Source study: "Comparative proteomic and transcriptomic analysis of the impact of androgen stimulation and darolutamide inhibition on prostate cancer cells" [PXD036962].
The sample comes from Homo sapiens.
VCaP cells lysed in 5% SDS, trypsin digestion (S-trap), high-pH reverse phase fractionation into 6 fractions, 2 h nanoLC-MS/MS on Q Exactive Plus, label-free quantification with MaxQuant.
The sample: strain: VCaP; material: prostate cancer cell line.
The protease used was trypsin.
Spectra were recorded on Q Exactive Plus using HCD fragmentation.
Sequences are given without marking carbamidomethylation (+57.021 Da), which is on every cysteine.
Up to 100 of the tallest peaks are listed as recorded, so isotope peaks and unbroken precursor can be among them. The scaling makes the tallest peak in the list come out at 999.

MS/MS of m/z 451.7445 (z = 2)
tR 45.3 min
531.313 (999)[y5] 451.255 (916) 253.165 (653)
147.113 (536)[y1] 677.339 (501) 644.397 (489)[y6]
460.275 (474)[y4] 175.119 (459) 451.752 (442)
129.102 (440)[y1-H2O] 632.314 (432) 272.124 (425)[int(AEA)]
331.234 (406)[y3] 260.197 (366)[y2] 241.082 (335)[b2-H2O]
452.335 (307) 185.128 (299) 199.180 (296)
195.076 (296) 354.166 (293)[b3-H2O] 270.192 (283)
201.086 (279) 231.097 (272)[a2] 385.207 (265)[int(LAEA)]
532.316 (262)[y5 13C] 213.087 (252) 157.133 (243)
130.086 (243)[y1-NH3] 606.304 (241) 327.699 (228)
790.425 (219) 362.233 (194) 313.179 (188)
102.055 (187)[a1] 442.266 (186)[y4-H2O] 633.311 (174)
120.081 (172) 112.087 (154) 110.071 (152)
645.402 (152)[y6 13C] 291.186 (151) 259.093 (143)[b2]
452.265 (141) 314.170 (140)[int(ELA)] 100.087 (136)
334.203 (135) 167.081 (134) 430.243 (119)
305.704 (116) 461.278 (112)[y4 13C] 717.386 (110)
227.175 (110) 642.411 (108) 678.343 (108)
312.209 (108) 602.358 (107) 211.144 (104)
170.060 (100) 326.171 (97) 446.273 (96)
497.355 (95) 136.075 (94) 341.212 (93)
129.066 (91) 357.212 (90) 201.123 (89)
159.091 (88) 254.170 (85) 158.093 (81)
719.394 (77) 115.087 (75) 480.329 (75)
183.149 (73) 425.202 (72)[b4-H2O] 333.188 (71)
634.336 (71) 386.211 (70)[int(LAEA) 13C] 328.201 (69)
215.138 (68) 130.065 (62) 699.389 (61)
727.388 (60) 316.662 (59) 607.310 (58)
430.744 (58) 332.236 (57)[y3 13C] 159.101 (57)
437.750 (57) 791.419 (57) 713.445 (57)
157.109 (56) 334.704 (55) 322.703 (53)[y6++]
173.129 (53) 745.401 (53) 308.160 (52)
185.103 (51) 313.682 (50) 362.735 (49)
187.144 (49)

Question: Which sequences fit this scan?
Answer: EELAEALK (prob. 0.99)

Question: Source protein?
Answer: DNA replication licensing factor MCM4 (MCM4, P33991), residues 799 to 806.

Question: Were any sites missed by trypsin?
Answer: None were missed.

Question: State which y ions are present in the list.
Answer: y1, y2, y3, y4, y5 and y6.

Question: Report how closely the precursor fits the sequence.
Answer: The calculated m/z equals 451.7451; accordingly, the error equals -1.3 ppm.